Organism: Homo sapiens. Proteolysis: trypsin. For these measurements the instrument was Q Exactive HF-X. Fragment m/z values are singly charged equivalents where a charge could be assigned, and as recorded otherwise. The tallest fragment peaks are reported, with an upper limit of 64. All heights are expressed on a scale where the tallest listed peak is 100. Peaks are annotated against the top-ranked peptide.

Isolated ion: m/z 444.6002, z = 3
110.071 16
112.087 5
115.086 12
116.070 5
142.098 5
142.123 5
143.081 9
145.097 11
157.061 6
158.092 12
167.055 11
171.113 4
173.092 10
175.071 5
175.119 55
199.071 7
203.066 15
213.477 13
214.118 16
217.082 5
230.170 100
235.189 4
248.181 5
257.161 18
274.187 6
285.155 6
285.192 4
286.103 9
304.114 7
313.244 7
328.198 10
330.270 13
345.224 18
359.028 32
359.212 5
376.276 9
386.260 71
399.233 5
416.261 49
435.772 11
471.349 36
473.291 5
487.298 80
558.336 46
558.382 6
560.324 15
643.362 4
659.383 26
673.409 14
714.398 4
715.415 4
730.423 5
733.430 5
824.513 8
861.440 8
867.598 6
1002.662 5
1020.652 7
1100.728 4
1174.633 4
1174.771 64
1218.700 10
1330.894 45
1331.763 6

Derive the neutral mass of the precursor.
Taking the proton mass 1.00728 off the m/z and then multiplying by 3 gives 1330.779 Da.

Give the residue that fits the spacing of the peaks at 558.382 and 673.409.
The observed gap, 115.027, agrees with the residue mass of aspartate (D), 115.027.

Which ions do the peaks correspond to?
175.119 is y1 +R, 274.187 is y2 +V, 345.224 is y3 +A, 416.261 is y4 +A, 487.298 is y5 +A, 558.336 is y6 +A, 659.383 is y7 +T, 861.440 is y9 +SD, 1218.700 is y10 +K[+229.1629], 471.349 is b2 +LK[+229.1629], 558.382 is b3 +S, 673.409 is b4 +D, 158.092 is y1-NH3, 257.161 is y2-NH3, 328.198 is y3-NH3, 399.233 is y4-NH3, 214.118 is int. AAA, 285.155 is int. AAAA, 286.103 is int. SDT-H2O, 304.114 is int. SDT, 560.324 is int. K[+229.1629]SD, 112.087 is imm. R-NH3, 230.170 is cleaved tag

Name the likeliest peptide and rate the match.
LK[+229.1629]SDTAAAAVR (firm)